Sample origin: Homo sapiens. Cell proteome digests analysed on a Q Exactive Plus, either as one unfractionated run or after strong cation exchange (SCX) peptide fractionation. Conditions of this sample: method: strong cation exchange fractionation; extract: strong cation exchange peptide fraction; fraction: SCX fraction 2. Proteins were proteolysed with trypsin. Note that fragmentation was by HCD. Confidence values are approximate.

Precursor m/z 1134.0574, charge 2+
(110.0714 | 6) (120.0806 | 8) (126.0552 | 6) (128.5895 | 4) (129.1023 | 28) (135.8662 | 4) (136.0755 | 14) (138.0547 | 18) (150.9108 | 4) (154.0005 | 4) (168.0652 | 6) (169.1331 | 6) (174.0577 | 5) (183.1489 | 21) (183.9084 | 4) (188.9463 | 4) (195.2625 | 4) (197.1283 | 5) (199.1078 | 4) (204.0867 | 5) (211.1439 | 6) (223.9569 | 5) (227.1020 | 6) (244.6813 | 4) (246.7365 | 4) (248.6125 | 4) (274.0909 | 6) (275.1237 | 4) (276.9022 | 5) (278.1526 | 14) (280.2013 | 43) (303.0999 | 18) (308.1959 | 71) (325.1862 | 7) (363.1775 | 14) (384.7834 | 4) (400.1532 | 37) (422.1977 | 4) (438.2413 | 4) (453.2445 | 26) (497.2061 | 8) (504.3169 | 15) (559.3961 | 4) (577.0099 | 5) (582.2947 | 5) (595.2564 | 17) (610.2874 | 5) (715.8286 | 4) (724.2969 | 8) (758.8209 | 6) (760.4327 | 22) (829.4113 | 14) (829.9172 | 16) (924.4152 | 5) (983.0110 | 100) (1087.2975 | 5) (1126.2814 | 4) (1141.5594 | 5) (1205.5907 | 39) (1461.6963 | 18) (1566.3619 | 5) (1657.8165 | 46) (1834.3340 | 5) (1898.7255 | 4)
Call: [Acetyl]-MEPPLPVGAQPLATVEGMEMK 99%
Mods: acetylation on the N-terminus
Error: -2.0 ppm
Protein match: Inositol polyphosphate 5-phosphatase OCRL (OCRL, Q01968)
Position in protein: 1-21
Species: Homo sapiens
Annotation:
y1-H2O 129.1023
internal PV-CO 169.1331
b1 174.0577
internal PL-CO 183.1489
internal PV 197.1283
internal EP-CO 199.1078
internal PL 211.1439
internal EP 227.1020
y2 278.1526
b2 303.0999
internal PPL 308.1959
internal PVGA 325.1862
b3 400.1532
internal PVGAQ 453.2445
b4 497.2061
internal PPLPV 504.3169
a5 582.2947
y5 595.2564
b5 610.2874
y6 724.2969
y16^2 829.4113
y16^2+i 829.9172
y8 924.4152
y19^2 983.0110
b11-H2O 1141.5594
y11 1205.5907
y14 1461.6963
y16 1657.8165